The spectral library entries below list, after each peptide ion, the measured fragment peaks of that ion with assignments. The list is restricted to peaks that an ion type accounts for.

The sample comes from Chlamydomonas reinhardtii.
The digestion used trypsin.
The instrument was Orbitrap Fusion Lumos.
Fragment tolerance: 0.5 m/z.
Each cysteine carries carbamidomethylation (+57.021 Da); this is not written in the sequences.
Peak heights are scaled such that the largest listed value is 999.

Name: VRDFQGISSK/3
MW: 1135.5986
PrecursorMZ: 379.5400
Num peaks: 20
120.02 684 imm F
147.08 539 y1
216.19 177 y2-H2O
234.15 421 y2
239.16 226 b2-NH3
246.11 199 y5 2+
256.19 179 b2
303.17 76 y3-H2O
321.17 811 y3
354.21 65 b3-NH3
371.22 999 b3
372.17 191 b3 isotope
434.29 80 y4
490.24 262 a4
491.30 318 y5
492.27 78 y5 isotope
518.28 178 b4
602.35 163 y6-NH3
646.35 65 b5
703.40 140 b6
Reliability: 99%

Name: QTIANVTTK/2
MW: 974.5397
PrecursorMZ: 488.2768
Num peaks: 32
101.10 131 a1
129.16 202 y1-H2O
147.15 253 y1
202.20 75 a2
212.17 259 b2-H2O
230.19 157 b2
248.19 336 y2
315.21 47 a3
325.21 97 b3-H2O
326.19 111 b3-NH3
331.21 55 y3-H2O
349.26 443 y3
350.22 96 y3 isotope
386.29 73 a4
396.25 102 b4-H2O
397.26 110 b4-NH3
448.29 221 y4
449.31 51 y4 isotope
479.28 356 parent-H2O 2+
510.30 339 b5-H2O
545.36 62 y5-NH3
562.38 377 y5
563.33 141 y5 isotope
609.39 211 b6-H2O
615.36 58 y6-H2O
616.36 82 y6-NH3
633.41 999 y6
634.37 345 y6 isotope
710.49 70 b7-H2O
746.54 381 y7
747.55 148 y7 isotope
847.56 85 y8
Reliability: 99%

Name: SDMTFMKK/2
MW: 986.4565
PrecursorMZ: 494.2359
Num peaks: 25
104.09 999 imm M
120.12 108 imm F
129.16 969 y1-H2O
147.10 232 y1
175.09 579 a2
203.10 599 b2
257.23 129 y2-H2O
275.25 551 y2
316.12 55 b3-H2O
334.12 96 b3
393.20 112 y6 2+
406.32 412 y3
417.16 131 b4-H2O
435.22 91 b4
450.72 48 y7 2+
553.38 518 y4
554.33 195 y4 isotope
636.39 65 y5-H2O
654.42 828 y5
655.41 426 y5 isotope
767.47 67 y6-H2O
785.49 493 y6
786.46 231 y6 isotope
900.44 123 y7
901.44 76 y7 isotope
Reliability: 99%

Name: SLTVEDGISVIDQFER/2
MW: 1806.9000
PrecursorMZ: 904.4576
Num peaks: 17
173.11 999 a2
175.09 328 y1
201.17 561 b2
284.20 409 b3-H2O
302.22 312 b3
383.37 271 b4-H2O
561.35 269 y4-H2O
579.33 607 y4
694.42 244 y5
906.60 159 y7
993.56 456 y8
1106.61 151 y9
1146.65 171 y10-NH3
1163.63 445 y10
1164.63 122 y10 isotope
1278.71 319 y11
1407.79 309 y12
Reliability: 99%